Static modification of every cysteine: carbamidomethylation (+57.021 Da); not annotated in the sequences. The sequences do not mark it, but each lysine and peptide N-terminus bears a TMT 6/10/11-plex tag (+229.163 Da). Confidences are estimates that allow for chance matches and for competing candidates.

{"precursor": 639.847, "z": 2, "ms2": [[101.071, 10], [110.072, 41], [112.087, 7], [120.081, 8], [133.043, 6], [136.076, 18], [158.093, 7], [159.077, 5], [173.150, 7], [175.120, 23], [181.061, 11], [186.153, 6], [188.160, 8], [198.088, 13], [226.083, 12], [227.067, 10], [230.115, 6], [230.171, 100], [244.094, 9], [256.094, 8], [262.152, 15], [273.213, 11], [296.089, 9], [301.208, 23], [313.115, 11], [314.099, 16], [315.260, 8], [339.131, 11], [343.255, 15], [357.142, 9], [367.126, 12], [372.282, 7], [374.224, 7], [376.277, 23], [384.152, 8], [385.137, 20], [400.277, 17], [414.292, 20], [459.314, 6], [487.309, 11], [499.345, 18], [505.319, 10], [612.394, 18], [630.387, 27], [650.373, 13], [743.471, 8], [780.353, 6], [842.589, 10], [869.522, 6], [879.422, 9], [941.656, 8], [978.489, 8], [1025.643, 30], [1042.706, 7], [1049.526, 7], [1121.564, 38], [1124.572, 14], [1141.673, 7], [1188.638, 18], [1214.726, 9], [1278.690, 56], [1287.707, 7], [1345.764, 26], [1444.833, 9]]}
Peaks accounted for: R-NH3 immonium (112.087); C(cam) immonium (133.043); y1-NH3 (158.093); y1 (175.120); whole tag (230.171); a1 (273.213); b1 (301.208); a2 (372.282); b2 (400.277); b3 (499.345); b4 (630.387); b5 (743.471); y6 (780.353); y7 (879.422); y8 (978.489); p (1278.690)
Interpretation: AVVMISCNR
Probability correct: 99%
Calculated monoisotopic mass: 1277.6787 Da
Intensity explained: 35%
Bond coverage: 6 of 8
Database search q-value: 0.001
Measured neutral mass: 1277.679 Da

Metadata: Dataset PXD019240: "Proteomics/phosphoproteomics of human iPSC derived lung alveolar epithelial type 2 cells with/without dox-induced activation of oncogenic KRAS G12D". The biological source of the sample is Homo sapiens. Sample details: strain: iPSC line with NKX2-1 GFP and SFTPC tdTomato reporters; material: iPSC-derived alveolar epithelial type 2 cells; genotype: doxycycline-inducible KRAS G12D in AAVS1; extract: whole proteome; tmt mix: doxycycline vs vehicle. The protein sample was treated with trypsin for digestion. The mass spectrometer used for acquisition was Q Exactive HF-X. Where isotope peaks gave a fragment's charge, it was converted to its singly charged m/z.